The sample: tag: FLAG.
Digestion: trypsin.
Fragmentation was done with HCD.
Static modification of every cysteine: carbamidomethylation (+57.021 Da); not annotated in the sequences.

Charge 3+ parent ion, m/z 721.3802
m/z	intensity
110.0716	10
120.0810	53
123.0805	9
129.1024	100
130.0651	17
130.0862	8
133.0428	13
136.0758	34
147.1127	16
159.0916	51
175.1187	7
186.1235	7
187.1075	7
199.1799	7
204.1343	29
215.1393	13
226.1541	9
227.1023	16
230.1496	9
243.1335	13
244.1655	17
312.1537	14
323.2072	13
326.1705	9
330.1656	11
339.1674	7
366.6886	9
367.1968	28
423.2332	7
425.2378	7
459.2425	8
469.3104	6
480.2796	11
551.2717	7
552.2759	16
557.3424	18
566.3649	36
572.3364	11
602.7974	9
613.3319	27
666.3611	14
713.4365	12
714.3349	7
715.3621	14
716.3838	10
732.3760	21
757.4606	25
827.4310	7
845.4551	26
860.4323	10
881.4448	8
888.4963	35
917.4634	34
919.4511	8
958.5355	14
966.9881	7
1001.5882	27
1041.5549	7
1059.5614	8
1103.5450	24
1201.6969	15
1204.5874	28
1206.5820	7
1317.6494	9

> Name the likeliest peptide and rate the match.
KTTAGLCLLTWGGHWLYGK
Assignment confidence: almost certain

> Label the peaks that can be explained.
* 110.0716 = immonium H
* 129.1024 = y1-H2O
* 130.0862 = y1-NH3
* 133.0428 = immonium C(cam)
* 136.0758 = immonium Y
* 147.1127 = y1
* 159.0916 = immonium W
* 186.1235 = y2-H2O
* 187.1075 = y2-NH3
* 204.1343 = y2
* 215.1393 = internal LT
* 230.1496 = b2
* 366.6886 = b7^2
* 367.1968 = y3
* 423.2332 = b8^2
* 459.2425 = y8^2
* 480.2796 = y4
* 552.2759 = y9^2
* 572.3364 = b6
* 602.7974 = y10^2
* 666.3611 = y5
* 732.3760 = b7
* 827.4310 = b8-H2O
* 845.4551 = b8
* 860.4323 = y7
* 917.4634 = y8
* 958.5355 = b9
* 966.9881 = y17^2
* 1103.5450 = y9
* 1204.5874 = y10

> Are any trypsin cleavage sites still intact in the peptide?
The sequence shows 1: after K1.